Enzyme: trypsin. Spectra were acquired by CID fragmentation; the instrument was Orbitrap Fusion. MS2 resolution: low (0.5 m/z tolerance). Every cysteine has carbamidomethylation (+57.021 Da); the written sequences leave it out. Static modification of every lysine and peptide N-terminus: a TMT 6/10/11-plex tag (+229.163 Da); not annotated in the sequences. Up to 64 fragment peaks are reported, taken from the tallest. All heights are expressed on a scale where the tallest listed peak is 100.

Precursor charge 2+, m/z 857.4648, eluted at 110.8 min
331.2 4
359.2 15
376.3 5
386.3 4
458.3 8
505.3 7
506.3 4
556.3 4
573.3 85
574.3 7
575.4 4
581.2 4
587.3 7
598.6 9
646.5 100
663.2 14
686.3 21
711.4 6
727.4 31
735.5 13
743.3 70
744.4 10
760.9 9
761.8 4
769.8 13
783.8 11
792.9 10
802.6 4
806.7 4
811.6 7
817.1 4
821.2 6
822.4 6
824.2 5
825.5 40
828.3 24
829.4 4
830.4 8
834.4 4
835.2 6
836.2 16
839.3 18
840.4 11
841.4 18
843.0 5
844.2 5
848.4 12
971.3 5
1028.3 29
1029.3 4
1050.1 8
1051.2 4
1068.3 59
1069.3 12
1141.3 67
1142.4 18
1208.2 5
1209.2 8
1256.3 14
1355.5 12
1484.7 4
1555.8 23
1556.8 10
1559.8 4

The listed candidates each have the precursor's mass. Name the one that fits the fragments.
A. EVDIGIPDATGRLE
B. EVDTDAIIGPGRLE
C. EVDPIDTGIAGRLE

Result: A, EVDIGIPDATGRLE.

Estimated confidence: 99%
Assigned peaks: y6+ = 646.5, b3+ = 573.3, b5+ = 743.3, y11+ = 1141.3, b8+ = 1068.3, b12++ = 727.4, y10+ = 1028.3, a6+ = 828.3, b4+ = 686.3, b6-NH3+ = 839.3, y11+ isotope = 1142.4, b1+ = 359.2, y12+ = 1256.3, y13+ = 1355.5, parent-H2O++ = 848.4, b8+ isotope = 1069.3, b13++ = 783.8, b6-NH3+ isotope = 840.4, b5+ isotope = 744.4, b2+ = 458.3, b3+ isotope = 574.3, y9+ = 971.3, a1+ = 331.2, y10+ isotope = 1029.3